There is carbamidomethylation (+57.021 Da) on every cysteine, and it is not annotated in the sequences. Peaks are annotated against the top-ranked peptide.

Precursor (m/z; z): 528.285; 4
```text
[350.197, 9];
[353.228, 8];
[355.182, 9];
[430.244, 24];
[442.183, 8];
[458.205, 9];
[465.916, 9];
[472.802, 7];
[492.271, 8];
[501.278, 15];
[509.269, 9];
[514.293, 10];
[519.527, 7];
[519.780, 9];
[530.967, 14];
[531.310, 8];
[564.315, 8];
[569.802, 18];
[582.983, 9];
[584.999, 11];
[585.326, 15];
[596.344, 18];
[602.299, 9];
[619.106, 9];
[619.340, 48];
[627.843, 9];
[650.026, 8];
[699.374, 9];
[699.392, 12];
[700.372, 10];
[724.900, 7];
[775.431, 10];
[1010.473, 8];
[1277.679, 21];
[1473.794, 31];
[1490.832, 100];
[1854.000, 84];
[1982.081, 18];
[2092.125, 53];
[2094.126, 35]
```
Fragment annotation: y4 = 430.244; y5 +A = 501.278; y7 +PT = 699.374; y7(2+) = 350.197; y11(2+) = 569.802; y14 +PVR = 1490.832; y16(3+) +YV = 584.999; y17 +T = 1854.000; y18 +Q = 1982.081; y12-NH3 = 1277.679; y14-NH3 = 1473.794; b5-H2O = 602.299
Peptide call: QQTYVPVRPGREPTASAPR
Posterior probability: 0.90
Modifications: none | Calculated mass: 2109.1079 Da | Share of listed intensity explained: 48% | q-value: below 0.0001 | Protein: CHASE2 membrane receptor (CCNA_00635, A0A0H3C5X1) | Position in protein: 88-106 | Protein's organism: Caulobacter vibrioides | Order not shown by the fragments: Y4-V5, P6-R8, P9-E12, P13-T14, S16-R19

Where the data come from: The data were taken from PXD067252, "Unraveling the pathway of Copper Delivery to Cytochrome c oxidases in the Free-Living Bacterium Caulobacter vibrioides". Material from Caulobacter vibrioides NA1000 was analysed. Experimental condition: strain: NA1000; material: whole cells. Proteins were digested with trypsin. The peptides were measured on timsTOF Pro.